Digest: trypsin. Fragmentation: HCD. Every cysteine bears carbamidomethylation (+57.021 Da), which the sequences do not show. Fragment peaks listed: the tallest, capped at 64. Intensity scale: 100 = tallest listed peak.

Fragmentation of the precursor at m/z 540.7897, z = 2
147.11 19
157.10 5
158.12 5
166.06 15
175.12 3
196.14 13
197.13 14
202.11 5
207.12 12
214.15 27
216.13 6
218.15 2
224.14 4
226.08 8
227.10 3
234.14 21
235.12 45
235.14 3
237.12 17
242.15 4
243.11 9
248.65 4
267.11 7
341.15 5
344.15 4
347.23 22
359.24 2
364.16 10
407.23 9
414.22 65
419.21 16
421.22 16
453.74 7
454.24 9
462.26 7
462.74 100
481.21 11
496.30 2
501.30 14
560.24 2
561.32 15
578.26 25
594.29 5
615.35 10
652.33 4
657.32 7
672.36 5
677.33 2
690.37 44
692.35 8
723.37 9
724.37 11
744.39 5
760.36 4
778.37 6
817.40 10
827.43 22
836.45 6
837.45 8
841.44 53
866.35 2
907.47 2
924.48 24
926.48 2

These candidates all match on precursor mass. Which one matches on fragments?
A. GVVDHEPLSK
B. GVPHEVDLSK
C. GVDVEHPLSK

Final answer: B, GVPHEVDLSK. b and y ions with a match: 6 for A, 11 for B and 6 for C.

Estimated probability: 0.99
What each peak is: 147.11 y1, 234.14 y2, 347.23 y3, 462.26 y4, 561.32 y5, 690.37 y6, 827.43 y7, 414.22 y7++, 924.48 y8, 462.74 y8++, 157.10 b2, 216.13 y2-H2O, 672.36 y6-H2O, 453.74 y8-H2O++, 197.13 internal VP, 207.12 internal PH-CO, 235.12 internal PH, 267.11 internal HE, 344.15 internal EVD, 364.16 internal PHE, 481.21 internal HEVD, 578.26 internal PHEVD